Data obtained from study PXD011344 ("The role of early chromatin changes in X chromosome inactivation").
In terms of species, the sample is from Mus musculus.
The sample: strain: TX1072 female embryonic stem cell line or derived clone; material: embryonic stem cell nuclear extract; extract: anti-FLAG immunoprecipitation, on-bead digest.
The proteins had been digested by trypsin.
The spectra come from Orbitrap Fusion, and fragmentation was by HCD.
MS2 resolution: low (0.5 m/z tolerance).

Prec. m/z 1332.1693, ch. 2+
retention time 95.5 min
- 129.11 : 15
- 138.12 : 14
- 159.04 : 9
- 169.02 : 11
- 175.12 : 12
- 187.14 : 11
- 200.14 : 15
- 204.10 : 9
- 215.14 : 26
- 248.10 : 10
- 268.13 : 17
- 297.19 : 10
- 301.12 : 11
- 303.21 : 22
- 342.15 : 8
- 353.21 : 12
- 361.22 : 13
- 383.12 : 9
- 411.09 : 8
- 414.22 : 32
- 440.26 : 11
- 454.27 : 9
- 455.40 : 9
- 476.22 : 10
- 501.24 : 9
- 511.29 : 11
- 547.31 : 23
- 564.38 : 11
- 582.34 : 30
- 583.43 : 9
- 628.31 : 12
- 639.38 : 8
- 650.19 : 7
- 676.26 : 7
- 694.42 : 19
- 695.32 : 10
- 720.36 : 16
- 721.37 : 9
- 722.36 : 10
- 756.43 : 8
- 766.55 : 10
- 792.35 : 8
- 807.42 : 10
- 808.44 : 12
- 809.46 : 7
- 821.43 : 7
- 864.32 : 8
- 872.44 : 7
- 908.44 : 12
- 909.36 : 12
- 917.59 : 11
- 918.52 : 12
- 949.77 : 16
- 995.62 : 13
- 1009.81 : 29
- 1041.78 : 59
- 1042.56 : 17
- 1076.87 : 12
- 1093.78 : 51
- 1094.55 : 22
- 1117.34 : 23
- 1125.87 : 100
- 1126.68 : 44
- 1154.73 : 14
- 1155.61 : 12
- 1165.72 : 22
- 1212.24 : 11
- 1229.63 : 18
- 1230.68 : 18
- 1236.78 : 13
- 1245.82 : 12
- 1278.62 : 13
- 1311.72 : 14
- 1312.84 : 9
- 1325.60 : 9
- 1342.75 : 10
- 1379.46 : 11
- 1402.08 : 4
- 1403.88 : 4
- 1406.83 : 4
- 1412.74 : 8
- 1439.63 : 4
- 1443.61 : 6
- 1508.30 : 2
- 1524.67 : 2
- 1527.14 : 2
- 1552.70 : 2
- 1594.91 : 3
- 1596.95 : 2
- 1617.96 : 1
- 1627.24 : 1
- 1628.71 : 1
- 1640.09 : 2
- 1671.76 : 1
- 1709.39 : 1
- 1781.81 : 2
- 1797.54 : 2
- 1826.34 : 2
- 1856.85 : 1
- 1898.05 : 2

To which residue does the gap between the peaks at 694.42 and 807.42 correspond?
Gap 113.00: leucine or isoleucine (L/I), residue mass 113.08.

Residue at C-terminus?
Lysine, written K.

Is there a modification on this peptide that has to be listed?
Yes, oxidation on M16 and oxidation on M20.

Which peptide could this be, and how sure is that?
  LTAQPAPSPEDLTLSM[Oxidation]STIM[Oxidation]WLTK 99%

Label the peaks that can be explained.
1125.87: y20++, 1041.78: y18++, 414.22: b4, 582.34: b6, 215.14: b2, 547.31: y4, 694.42: y5, 1229.63: y10, 268.13: b3-H2O, 949.77: y16++, 129.11: y1-H2O, 361.22: y3, 995.62: y8, 908.44: y7, 187.14: a2, 564.38: b6-H2O, 511.29: b5, 807.42: y6, 248.10: y2, 1342.75: y11, 766.55: b8, 722.36: y12++, 695.32: y5 isotope, 159.04: W immonium, 583.43: b6 isotope, 1325.60: y11-NH3, 676.26: y5-H2O, 1443.61: y12, 1406.83: a14, 1856.85: b18